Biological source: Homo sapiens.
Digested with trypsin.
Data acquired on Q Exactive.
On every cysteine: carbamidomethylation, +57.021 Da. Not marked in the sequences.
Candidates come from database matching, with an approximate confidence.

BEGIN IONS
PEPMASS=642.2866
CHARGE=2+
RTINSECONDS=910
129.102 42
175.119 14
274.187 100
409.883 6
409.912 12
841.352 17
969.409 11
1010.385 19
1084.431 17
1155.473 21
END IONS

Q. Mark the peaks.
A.
| m/z | ion |
|---|---|
| 175.119 | y_1 |
| 274.187 | y_2 |
| 841.352 | y_6 |
| 969.409 | y_7 |
| 1084.431 | y_8 |
| 1155.473 | y_9 |
| 1010.385 | b_8 |

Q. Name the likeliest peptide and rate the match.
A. KADQCYEDVR, 99%

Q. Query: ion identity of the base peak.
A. m/z 274.187 is assigned as y_2, that is, the last 2 residues (VR), charge 1+.

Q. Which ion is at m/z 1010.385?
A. m/z 1010.385: b_8, the first 8 residues (KADQCYED), charge 1+.

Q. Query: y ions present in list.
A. y1, y2, y6, y7, y8 and y9.

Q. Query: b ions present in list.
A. b8.